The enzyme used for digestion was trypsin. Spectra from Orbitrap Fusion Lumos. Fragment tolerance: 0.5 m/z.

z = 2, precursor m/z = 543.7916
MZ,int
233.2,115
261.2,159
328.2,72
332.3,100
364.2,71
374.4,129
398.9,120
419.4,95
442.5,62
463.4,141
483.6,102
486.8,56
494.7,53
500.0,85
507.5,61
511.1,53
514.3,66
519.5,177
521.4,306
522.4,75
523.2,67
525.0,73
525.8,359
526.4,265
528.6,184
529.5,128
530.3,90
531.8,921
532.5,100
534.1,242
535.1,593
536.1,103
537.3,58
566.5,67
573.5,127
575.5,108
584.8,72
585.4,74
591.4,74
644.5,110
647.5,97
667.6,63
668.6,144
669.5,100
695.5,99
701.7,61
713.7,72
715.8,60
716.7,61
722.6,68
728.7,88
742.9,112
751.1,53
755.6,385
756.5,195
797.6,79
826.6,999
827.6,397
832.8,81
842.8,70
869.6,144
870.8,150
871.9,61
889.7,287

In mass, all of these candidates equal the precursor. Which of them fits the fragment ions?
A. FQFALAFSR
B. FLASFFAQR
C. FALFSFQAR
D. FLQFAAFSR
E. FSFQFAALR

Option: B; peptide: FLASFFAQR. The number of matched b and y ions is 2 for A, 10 for B, 7 for C, 3 for D and 1 for E.

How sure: 98%
Peak labels:
ion	m/z
b2 or y4++	261.2
b3	332.3
y3	374.4
b4	419.4
y4	521.4
y4 isotope	522.4
precursor-H2O++	535.1
b5	566.5
y5	668.6
b6-H2O	695.5
b6	713.7
y6	755.6
y6 isotope	756.5
y7	826.6
y7 isotope	827.6